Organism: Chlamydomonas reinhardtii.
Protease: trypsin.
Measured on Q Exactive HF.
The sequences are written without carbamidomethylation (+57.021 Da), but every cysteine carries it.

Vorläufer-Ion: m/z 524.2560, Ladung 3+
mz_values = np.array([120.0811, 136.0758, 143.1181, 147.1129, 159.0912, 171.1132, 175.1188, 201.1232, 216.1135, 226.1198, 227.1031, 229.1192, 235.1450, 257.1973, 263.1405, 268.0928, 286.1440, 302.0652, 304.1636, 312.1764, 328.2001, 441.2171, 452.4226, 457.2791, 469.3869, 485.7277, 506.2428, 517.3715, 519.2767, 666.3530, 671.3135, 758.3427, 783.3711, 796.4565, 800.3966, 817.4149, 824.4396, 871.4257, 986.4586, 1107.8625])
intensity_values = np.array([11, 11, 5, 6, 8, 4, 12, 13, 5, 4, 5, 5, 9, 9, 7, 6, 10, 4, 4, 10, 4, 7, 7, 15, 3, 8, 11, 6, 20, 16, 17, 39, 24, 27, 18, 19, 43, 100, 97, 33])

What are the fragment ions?
y1 +R (175.1188), y2 +E (304.1636), y3 +H (441.2171), y5 +TE (671.3135), y6 +S (758.3427), y7 +L (871.4257), y8 +D (986.4586), b2 +VE (229.1192), a2 (201.1232), internal GI-CO (143.1181), internal GI (171.1132), W immonium (159.0912)

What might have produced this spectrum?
{"VEWGIDLSTEHER": "99%"}

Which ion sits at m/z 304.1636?
The peak at m/z 304.1636 is the ion y2, which here means the last 2 residues (ER), charge 1+.

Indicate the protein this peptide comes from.
asparagine--tRNA ligase (CHLRE_03g193800v5, A0A2K3DYJ4), residues 365 to 377.

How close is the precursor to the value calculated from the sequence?
The calculated m/z equals 524.2547; accordingly, the error equals +2.4 ppm.

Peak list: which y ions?
y1, y2, y3, y5, y6, y7 and y8.